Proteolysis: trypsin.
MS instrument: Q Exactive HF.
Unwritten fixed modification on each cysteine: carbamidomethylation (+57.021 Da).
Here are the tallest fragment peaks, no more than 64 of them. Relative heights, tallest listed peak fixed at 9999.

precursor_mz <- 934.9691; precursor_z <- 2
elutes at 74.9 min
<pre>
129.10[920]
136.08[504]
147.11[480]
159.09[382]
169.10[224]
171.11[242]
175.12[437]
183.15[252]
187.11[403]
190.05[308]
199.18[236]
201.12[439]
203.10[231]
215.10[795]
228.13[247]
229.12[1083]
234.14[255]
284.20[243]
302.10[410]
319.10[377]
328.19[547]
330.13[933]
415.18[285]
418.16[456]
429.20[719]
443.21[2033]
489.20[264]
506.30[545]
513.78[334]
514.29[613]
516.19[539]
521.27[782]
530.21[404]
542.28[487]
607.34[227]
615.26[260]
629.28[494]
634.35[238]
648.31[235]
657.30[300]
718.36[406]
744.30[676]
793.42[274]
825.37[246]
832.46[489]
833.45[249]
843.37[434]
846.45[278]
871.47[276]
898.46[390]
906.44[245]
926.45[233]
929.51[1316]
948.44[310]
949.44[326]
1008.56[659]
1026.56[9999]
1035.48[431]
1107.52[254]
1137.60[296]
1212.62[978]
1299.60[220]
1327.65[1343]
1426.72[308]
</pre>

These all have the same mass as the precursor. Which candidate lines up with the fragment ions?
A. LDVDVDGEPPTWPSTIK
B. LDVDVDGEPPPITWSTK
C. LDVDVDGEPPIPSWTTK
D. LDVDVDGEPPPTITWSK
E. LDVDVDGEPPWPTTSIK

LDVDVDGEPPPTITWSK, choice D. Matching the b and y ions to the spectrum gives 14 for A, 15 for B, 14 for C, 17 for D and 14 for E.

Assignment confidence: confident
Matched peaks:
147.11	y1 +K
234.14	y2 +S
521.27	y4 +TW
634.35	y5 +I
832.46	y7 +PT
929.51	y8 +P
1026.56	y9 +P
513.78	y9 2+
1212.62	y11 +GE
1327.65	y12 +D
1426.72	y13 +V
229.12	b2 +LD
328.19	b3 +V
443.21	b4 +D
542.28	b5 +V
657.30	b6 +D
843.37	b8 +GE
129.10	y1-H2O
1008.56	y9-H2O
1137.60	y10-H2O
825.37	b8-H2O
201.12	a2
514.29	a5
926.45	parent-NH3 2+
187.11	int. DV-CO
215.10	int. DV
302.10	int. DGE
330.13	int. DVD
429.20	int. DVDV
506.30	int. PPPTI
607.34	int. PPPTIT
159.09	imm(W)